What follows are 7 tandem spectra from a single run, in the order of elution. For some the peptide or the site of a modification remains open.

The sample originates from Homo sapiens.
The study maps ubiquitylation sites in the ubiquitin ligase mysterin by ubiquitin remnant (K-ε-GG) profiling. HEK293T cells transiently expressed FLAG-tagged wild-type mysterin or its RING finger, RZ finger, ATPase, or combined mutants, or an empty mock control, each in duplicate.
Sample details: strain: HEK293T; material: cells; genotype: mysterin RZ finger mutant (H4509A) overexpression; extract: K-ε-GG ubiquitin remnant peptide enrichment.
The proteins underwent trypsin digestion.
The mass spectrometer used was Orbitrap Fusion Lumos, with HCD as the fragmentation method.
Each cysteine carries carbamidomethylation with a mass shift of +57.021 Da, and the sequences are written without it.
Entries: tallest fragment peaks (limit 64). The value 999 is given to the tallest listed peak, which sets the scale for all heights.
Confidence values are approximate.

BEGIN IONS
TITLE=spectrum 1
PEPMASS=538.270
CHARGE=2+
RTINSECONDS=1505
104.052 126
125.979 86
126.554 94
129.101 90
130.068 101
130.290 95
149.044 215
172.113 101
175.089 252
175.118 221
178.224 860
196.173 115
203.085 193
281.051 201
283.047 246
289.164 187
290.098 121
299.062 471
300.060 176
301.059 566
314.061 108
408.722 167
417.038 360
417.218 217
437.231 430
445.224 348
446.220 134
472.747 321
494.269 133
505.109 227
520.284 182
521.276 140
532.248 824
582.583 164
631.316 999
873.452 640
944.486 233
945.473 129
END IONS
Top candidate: MAK[GG]VDQNR (secure)
Modifications: a diglycine remnant of ubiquitin on K3
Monoisotopic mass: 1074.5240 Da
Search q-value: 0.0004
Measured neutral mass: 1074.525 Da
Explained peaks: y_1 (175.118); y_2 (289.164); y_3 (417.218); y_4 (532.248); y_5 (631.316); y_6 (873.452); y_6^2+ (437.231); y_7 (944.486); y_7^2+ (472.747); b_2 (203.085); b_3 (445.224); a_2 (175.089); imm. M (104.052)

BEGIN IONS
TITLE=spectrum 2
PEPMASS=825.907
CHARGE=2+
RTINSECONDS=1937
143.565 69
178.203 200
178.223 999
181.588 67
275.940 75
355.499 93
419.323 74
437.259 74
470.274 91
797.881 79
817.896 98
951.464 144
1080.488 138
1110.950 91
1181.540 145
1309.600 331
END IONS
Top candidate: K[GG]VQTESSTGSVGSNR (probable)
Modifications: a diglycine remnant of ubiquitin on K1
Monoisotopic mass: 1649.7969 Da
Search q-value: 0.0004
Measured neutral mass: 1649.799 Da
Explained peaks: y_10 (951.464); y_11 (1080.488); y_12 (1181.540); y_13 (1309.600); b_3 (470.274)

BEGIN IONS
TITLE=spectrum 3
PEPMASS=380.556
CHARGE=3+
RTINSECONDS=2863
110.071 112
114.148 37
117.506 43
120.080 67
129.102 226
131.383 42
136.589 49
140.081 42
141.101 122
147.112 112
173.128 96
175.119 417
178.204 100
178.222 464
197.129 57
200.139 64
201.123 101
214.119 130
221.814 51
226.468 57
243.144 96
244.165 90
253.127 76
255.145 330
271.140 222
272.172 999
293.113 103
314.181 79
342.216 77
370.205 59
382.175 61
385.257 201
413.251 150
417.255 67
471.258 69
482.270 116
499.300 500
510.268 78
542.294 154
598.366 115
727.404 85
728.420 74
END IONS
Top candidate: AK[GG]VEVNIPR (secure)
Modifications: a diglycine remnant of ubiquitin on K2
Monoisotopic mass: 1138.6459 Da
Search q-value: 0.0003
Measured neutral mass: 1138.646 Da
Explained peaks: y_1 (175.119); y_2 (272.172); y_2^2+ (136.589); y_3 (385.257); y_4 (499.300); y_5 (598.366); y_6 (727.404); b_2 (314.181); b_3 (413.251); b_4 (542.294); y_2-17 (255.145); y_4-17 (482.270); internal VN (214.119); internal K[GG]VE (471.258)

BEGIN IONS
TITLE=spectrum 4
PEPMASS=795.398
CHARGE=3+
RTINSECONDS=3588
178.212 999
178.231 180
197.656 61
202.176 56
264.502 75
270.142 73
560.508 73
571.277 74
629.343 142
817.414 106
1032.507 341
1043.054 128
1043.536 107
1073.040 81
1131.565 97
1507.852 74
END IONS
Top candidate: AGK[GG]PACALCPLVGGTSTGGPATAR (uncertain)
Measured neutral mass: 2383.172 Da
Explained peaks: y_7 (629.343); y_9 (817.414); y_12 (1032.507); y_13 (1131.565)

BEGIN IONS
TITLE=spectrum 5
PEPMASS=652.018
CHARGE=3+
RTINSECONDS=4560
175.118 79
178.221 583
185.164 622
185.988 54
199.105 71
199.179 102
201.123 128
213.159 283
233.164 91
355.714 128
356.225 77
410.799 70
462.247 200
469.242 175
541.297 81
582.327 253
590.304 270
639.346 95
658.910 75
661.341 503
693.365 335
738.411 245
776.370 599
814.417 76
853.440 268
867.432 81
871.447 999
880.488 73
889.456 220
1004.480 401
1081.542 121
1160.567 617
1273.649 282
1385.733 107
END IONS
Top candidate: VLPEK[GG]LGVDLDAQTWR (secure)
Modifications: a diglycine remnant of ubiquitin on K5
Monoisotopic mass: 1953.0320 Da
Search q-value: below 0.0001
Measured neutral mass: 1953.032 Da
Explained peaks: y_1 (175.118); y_3 (462.247); y_4 (590.304); y_5 (661.341); y_6 (776.370); y_7 (889.456); y_8 (1004.480); y_10 (1160.567); y_11 (1273.649); y_14^2+ (871.447); b_2 (213.159); a_2 (185.164); internal PEK[GG] (469.242); internal LPEK[GG] (582.327); internal PEK[GG]LG (639.346); internal PEK[GG]LGV (738.411)

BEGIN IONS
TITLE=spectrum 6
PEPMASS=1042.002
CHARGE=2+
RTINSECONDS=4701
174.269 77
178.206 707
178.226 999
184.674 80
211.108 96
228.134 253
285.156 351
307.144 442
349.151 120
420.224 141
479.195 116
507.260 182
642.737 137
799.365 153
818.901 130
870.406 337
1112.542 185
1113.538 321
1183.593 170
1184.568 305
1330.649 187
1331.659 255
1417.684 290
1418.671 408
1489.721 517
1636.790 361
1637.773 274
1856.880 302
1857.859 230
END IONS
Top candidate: VQGYFASFAK[GG]AYETVCK (secure)
Modifications: a diglycine remnant of ubiquitin on K10
Monoisotopic mass: 2081.9881 Da
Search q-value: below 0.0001
Measured neutral mass: 2081.989 Da
Explained peaks: y_2 (307.144); y_4 (507.260); y_6 (799.365); y_7 (870.406); y_8 (1112.542); y_10 (1330.649); y_11 (1417.684); b_2 (228.134); b_3 (285.156); b_2-17 (211.108); internal QGY (349.151); y_10 isotope (1331.659)

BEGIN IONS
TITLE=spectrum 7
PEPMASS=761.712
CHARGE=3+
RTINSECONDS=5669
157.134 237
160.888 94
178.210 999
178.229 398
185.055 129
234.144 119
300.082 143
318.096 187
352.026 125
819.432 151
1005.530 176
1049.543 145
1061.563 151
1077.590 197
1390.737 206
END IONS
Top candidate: DDSIEGIYDTLK[GG]QCALISK (probable)
Modifications: a diglycine remnant of ubiquitin on K12
Monoisotopic mass: 2282.1100 Da
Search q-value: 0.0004
Measured neutral mass: 2282.114 Da
Explained peaks: y_2 (234.144); y_7 (819.432); y_8 (1061.563); y_11 (1390.737); b_3 (318.096); b_3-18 (300.082)